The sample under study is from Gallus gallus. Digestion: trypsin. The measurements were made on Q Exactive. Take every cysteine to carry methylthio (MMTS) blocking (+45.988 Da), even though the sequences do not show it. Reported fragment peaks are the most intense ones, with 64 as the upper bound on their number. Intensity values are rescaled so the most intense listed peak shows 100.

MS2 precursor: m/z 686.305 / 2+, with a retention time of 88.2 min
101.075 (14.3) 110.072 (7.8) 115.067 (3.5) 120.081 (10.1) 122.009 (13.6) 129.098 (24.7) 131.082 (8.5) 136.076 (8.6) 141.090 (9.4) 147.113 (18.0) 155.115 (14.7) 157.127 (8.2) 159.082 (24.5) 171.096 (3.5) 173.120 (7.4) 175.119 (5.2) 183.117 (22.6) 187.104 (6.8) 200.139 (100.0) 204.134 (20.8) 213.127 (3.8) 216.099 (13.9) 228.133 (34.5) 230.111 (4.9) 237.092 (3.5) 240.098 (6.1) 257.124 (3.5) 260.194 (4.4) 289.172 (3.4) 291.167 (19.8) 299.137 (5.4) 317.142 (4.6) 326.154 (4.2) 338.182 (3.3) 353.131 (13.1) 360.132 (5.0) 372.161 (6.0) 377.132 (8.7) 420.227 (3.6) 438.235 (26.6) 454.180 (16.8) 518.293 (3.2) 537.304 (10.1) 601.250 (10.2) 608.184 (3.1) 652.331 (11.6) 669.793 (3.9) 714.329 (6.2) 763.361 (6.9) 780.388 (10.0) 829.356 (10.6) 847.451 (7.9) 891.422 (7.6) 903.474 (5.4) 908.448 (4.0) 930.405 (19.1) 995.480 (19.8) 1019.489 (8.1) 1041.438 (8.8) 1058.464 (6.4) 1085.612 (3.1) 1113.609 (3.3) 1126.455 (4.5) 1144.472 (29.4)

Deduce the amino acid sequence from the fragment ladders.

Precursor neutral mass is 1370.595 Da (m/z 686.305, charge state 2+).

y-ion ladder, read starting at the C-terminus, from H2O plus a proton (19.018):
y1 147.113: +128.095 = K
y2 204.134: +57.021 = G
y3 291.167: +87.033 = S
y4 438.235: +147.068 = F
y5 537.304: +99.069 = V
y6 652.331: +115.027 = D
y7 780.388: +128.057 = Q
y8 908.448: +128.060 = Q
y9 995.480: +87.032 = S
y10 1144.472: +148.992 = C(+45.99)
From the last y ion up to MH+: 227.13 = a gap that may be A + R, or L/I + N, or Q + V (this step gives no order)

The b ions, taken from the N-terminus, build up from a proton (1.007):
b2 228.133: +227.126 = a gap that may be A + R, or L/I + N, or Q + V (this step gives no order)
b3 377.132: +148.999 = C(+45.99)

Partial sequence: {227.126}CSQQDVFSGK.

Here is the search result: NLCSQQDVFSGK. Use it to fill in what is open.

NL weighs 227.127, for the gap of 227.126.
Whole peptide: calculated 1370.596 Da, measured 1370.595.

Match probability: 0.99
Annotation: 200.139 a2, 228.133 b2, 1144.472 y10, 438.235 y4, 204.134 y2, 291.167 y3, 995.480 y9, 147.113 y1, 216.099 internal SQ, 652.331 y6, 120.081 imm. F, 537.304 y5, 780.388 y7, 377.132 b3, 891.422 y8-17, 763.361 y7-17, 908.448 y8, 420.227 y4-18, 257.124 internal QQ